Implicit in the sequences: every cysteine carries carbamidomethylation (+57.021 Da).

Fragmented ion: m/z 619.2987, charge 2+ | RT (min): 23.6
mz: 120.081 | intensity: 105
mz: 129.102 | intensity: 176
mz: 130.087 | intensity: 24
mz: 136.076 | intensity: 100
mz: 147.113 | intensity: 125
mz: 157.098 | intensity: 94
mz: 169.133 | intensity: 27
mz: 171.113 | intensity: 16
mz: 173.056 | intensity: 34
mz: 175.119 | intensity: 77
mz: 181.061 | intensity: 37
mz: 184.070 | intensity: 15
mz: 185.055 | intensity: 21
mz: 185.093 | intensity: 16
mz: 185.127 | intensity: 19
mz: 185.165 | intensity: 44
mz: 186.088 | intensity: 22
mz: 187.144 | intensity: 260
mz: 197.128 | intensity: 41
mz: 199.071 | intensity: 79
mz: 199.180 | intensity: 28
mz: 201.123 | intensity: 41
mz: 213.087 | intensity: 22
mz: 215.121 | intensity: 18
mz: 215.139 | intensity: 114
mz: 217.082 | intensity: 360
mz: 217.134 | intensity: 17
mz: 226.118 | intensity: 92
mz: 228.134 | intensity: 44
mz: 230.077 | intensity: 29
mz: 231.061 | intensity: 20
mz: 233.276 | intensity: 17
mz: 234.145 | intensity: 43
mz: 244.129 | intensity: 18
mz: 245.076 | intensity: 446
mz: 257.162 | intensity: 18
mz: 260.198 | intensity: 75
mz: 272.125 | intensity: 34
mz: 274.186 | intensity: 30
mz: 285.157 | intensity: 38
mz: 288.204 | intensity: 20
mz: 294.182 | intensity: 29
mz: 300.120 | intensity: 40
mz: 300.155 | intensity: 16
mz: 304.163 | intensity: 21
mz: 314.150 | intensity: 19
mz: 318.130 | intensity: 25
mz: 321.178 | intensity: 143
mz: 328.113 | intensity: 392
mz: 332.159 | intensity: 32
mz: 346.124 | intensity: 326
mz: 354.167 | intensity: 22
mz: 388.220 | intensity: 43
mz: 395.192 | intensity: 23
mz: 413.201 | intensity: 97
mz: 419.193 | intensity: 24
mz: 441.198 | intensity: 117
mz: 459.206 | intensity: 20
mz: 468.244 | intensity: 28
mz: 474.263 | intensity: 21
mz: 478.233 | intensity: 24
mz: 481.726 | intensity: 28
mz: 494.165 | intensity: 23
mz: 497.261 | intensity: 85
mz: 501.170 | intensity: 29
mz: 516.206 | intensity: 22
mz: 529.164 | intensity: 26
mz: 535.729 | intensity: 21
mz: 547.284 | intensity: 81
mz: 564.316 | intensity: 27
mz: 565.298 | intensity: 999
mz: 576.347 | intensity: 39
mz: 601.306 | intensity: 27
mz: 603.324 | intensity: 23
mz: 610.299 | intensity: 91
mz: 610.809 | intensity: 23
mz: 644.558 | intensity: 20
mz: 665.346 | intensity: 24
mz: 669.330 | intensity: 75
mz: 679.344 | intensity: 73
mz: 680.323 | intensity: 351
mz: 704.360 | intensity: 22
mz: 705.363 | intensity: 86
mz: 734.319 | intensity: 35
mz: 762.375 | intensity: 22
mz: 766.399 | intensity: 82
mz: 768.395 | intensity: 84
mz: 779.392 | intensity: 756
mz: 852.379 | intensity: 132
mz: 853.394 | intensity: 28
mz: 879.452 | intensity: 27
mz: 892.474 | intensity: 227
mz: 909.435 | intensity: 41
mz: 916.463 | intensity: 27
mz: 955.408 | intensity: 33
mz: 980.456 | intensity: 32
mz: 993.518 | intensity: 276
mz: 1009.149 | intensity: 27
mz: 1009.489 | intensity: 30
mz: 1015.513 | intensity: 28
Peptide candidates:
1. DQ[Deamidated]TIVDPFSSK, 99%
Calculated mass: 1236.5874 Da; Mass error: -3.7 ppm; Protein match: Structural maintenance of chromosomes protein 3 (SMC3, Q9UQE7); Position in protein: 16-26; Taxon: Homo sapiens; Measured neutral mass: 1236.583 Da; Order taken from the database: D1-Q2
Fragment ions:
  147.113 y1
  234.145 y2
  321.178 y3
  468.244 y4
  565.298 y5
  680.323 y6
  779.392 y7
  892.474 y8
  993.518 y9
  497.261 y9++
  245.076 b2
  346.124 b3
  459.206 b4
  129.102 y1-H2O
  130.087 y1-NH3
  547.284 y5-H2O
  328.113 b3-H2O
  441.198 b4-H2O
  217.082 a2
  318.130 a3
  610.299 precursor-H2O++
  185.093 int(DP-CO)
  187.144 int(TI-CO)
  197.128 int(TI-H2O)
  213.087 int(DP)
  215.139 int(TI)
  314.150 int(PFS-H2O)
  332.159 int(PFS)
  419.193 int(PFSS)
  120.081 imm. F

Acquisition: The sample under study is from Homo sapiens. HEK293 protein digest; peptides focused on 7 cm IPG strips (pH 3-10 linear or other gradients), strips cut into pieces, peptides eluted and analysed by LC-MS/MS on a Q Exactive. Experimental condition: run type: fraction series; strain: HEK293; material: cells; fraction: 03. Enzyme used for proteolysis: trypsin. Peptides were fragmented with HCD.